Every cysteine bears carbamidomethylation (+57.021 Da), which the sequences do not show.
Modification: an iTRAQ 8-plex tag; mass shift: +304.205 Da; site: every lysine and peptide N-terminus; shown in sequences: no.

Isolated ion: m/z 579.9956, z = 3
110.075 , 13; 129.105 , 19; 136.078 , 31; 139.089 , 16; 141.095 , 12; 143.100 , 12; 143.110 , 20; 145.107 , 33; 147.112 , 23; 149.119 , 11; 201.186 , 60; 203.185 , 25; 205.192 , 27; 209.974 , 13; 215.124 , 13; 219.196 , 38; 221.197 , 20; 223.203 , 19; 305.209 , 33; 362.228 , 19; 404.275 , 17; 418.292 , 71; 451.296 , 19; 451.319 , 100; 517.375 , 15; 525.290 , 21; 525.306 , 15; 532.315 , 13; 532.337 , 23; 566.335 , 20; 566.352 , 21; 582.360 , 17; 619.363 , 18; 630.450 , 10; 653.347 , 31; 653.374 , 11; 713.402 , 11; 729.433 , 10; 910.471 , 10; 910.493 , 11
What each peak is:
| m/z | ion |
|---|---|
| 136.078 | imm(Y) |
| 362.228 | b(1) |
| 451.319 | y(1) |
| 525.290 | b(2) |
| 582.360 | y(2) |
| 653.347 | b(3) |
| 729.433 | y(3) |
| 910.493 | b(6) |
Assignment: GYQVTGVFMK (prob. 99%)
Mods: only the fixed ones; Formula: C66[13C]14H128N18[15N]2O20S; Monoisotopic mass: 1736.9745 Da; Bond coverage: 7 of 9; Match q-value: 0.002; From protein: Mitochondrial tRNA-specific 2-thiouridylase 1 (TRMU, A0ABI8A3A8); Position in protein: 28-37; Neutral mass: 1736.965 Da

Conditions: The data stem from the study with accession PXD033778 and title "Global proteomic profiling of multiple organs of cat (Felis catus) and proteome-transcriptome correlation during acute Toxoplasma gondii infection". The sample is from Felis catus. Sample details: time: 7 days post-infection. The protein sample was treated with trypsin for digestion. MS/MS acquired on TripleTOF 5600.